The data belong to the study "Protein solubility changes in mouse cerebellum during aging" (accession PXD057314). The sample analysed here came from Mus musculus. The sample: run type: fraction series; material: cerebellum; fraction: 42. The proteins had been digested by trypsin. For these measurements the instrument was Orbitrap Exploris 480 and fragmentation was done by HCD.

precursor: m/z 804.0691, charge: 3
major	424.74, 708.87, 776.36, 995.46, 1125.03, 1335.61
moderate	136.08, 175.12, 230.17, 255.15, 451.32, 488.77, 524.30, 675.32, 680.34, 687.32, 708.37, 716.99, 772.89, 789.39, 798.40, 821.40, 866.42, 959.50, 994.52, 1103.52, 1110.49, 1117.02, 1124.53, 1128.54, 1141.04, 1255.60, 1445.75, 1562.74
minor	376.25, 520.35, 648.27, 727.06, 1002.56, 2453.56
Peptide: [+304.2071]-NGRTDQVPQDEWSGYTPR
Assignment confidence: fairly high, 90%
Mods: a TMTpro tag on the N-terminus
Calculated monoisotopic mass: 2409.1634 Da
Explained intensity: 48%
Protein: Disks large-associated protein 1 (Dlgap1, Q3TSN1)
Ions assigned: 424.74 -> b5^2+, 1335.61 -> y11, 995.46 -> y8, 175.12 -> y1, 488.77 -> b6^2+, 1562.74 -> y13, 255.15 -> y2-NH3, 708.37 -> b10^2+, 959.50 -> b6-NH3, 798.40 -> precursor-NH3^3+, 136.08 -> immonium Y, 866.42 -> y7, 772.89 -> b11^2+, 680.34 -> y6, 1110.49 -> y9